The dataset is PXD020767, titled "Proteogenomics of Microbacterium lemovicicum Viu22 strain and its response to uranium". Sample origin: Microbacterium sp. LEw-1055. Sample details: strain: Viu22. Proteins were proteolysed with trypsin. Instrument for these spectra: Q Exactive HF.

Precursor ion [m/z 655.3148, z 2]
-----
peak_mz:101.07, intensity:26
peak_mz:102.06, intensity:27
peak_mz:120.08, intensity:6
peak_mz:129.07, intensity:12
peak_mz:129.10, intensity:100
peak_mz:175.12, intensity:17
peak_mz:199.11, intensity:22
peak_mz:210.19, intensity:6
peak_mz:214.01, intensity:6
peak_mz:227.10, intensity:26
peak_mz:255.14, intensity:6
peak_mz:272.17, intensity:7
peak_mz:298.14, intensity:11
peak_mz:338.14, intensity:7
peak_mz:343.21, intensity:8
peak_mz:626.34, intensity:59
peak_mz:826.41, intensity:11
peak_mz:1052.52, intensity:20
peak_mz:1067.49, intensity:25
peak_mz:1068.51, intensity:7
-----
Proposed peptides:
1. GAEPEAEPWAPR (99%)
Mods: none
Molecular formula: C58H84N16O19
Calculated mass: 1308.6099 Da
Intensity explained: 62%
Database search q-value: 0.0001
Stretches of unproven order: G1-A2, P4-E5, A6-E7, P8-W9
Fragment matches:
m/z 175.12: y1 +R
m/z 272.17: y2 +P
m/z 343.21: y3 +A
m/z 626.34: y5 +PW
m/z 826.41: y7 +AE
m/z 1052.52: y9 +PE
m/z 129.07: b2 +GA
m/z 255.14: y2-NH3
m/z 101.07: a2
m/z 199.11: int. EP-CO
m/z 227.10: int. EP
m/z 298.14: int. AEP
m/z 102.06: E immonium